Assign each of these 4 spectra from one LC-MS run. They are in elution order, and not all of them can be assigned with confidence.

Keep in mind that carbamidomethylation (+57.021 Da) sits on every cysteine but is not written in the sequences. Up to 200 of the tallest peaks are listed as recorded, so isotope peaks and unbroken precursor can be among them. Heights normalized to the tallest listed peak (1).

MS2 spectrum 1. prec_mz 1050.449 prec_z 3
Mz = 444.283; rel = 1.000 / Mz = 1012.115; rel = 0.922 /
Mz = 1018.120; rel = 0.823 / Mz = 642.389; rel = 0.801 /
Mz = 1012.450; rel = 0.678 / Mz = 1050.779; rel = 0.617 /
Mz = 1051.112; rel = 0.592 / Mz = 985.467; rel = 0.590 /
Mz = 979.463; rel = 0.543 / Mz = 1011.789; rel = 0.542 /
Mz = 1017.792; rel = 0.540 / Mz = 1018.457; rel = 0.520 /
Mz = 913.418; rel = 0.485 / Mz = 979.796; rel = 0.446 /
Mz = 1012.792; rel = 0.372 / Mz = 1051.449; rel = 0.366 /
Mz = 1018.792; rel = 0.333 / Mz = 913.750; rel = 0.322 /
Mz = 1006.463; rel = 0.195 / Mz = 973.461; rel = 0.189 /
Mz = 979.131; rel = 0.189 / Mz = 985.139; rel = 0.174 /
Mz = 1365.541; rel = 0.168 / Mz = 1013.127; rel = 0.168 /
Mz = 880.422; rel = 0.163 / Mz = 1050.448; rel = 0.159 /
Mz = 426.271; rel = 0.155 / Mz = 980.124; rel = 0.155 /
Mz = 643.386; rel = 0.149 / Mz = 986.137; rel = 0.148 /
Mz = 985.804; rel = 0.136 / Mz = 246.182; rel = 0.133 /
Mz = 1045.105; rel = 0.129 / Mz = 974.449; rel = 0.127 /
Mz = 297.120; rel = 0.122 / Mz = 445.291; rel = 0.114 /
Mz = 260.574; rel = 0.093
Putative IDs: no confident match

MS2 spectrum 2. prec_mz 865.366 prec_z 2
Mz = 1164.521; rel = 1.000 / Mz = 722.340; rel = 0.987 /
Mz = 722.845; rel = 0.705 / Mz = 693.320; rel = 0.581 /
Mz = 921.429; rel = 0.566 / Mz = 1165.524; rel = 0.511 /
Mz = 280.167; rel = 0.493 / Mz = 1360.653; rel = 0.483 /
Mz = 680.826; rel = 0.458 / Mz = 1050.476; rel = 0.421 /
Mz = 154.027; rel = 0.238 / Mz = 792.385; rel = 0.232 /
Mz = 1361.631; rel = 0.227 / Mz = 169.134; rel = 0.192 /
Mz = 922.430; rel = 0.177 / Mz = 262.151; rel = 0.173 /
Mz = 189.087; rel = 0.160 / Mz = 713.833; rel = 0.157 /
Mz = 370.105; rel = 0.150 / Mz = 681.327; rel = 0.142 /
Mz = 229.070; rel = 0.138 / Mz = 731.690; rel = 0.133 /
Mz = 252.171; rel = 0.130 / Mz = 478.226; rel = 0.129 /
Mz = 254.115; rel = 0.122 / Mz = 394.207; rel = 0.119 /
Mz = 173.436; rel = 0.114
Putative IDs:
- TST[Phospho]PVNEEVSQSESR (0.98)
Mods: phosphorylation on T3
Matched intensity: 77%
Backbone bonds with an ion: 9 of 14
From protein: Twitchin (unc-22, Q23551)
Peaks accounted for:
189.087 b2
262.151 y2
370.105 b3
478.226 y4
680.826 y12(2+)
681.327 y12(2+) 13C
693.320 y6
722.340 y13-H3PO4(2+)
722.845 y13-H3PO4(2+) 13C
792.385 y7
921.429 y8
922.430 y8 13C
1050.476 y9
1164.521 y10
1165.524 y10 13C
1360.653 y12

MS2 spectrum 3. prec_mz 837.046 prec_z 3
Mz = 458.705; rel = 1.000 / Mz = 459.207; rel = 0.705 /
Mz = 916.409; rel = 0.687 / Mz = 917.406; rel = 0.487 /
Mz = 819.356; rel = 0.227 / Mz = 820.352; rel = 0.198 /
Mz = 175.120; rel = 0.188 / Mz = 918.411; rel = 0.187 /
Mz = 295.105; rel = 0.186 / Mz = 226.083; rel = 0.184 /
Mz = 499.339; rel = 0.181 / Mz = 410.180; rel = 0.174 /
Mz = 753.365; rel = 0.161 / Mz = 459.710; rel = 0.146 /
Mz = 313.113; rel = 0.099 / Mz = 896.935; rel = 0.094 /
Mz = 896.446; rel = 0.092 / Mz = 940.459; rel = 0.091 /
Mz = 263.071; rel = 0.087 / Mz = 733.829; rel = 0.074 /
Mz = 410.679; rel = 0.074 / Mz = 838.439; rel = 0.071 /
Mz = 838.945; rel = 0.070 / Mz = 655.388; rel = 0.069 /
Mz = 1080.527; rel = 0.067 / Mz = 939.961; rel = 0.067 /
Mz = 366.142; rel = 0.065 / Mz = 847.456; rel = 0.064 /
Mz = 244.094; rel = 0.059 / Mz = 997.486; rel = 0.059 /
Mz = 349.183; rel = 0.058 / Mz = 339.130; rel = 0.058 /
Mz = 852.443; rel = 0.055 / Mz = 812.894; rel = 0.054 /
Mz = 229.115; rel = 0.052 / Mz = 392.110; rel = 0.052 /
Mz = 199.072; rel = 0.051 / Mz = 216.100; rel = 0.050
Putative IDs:
- ENSANDSPANTNDVDIVSS[Phospho]PVKR (0.75)
- ENSANDSPANTNDVDIVS[Phospho]SPVKR (0.15)
The peaks do not settle the modification site.
From protein: High mobility group protein hmg-12 (hmg-12, G5EDQ2)
Peaks accounted for, taking the likeliest candidate:
175.120 y1
216.100 a2
226.083 b2-H2O
244.094 b2
313.113 b3-H2O
499.339 y4
655.388 y6-H3PO4
753.365 y6
847.456 y16-H3PO4(2+)
852.443 y7
896.446 y16(2+)
939.961 y17(2+)
940.459 y17(2+) 13C
997.486 y18(2+)
1080.527 y9

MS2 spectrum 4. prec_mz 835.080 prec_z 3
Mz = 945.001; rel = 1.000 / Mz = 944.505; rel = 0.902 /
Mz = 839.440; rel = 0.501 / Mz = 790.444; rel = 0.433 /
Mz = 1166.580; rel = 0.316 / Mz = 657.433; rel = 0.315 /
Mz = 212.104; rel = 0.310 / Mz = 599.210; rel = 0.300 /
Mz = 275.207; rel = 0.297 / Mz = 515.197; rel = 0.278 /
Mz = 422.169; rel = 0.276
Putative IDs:
- DGPNMTPLPVATAGGGDKS[Phospho]PSVVKK (0.50)
- DGPNMTPLPVAT[Phospho]AGGGDKSPSVVKK (0.05)
The peaks do not settle the modification site.
Peaks accounted for, taking the likeliest candidate:
212.104 internal PN
275.207 y2
515.197 b5
599.210 b6-NH3
657.433 y6
790.444 y17-H3PO4(2+)
839.440 y17(2+)
944.505 y19(2+)
945.001 y19(2+) 13C

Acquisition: Source species: Caenorhabditis elegans. Young adult worms sonicated in PTS buffer; biotinylated proteins enriched on streptavidin agarose; reduced, alkylated, trypsin digested, detergent removed, C18 desalted. The sample: material: whole animals, neuronal proteins labelled by TurboID; genotype: pan-neuronal pkc-1(A160E) gain of function; pan-neuronal TurboID; time: young adult; extract: streptavidin-enriched proteins, phosphopeptides. The proteins had been digested by trypsin. Fragmentation was carried out by HCD, with Q Exactive HF as the instrument.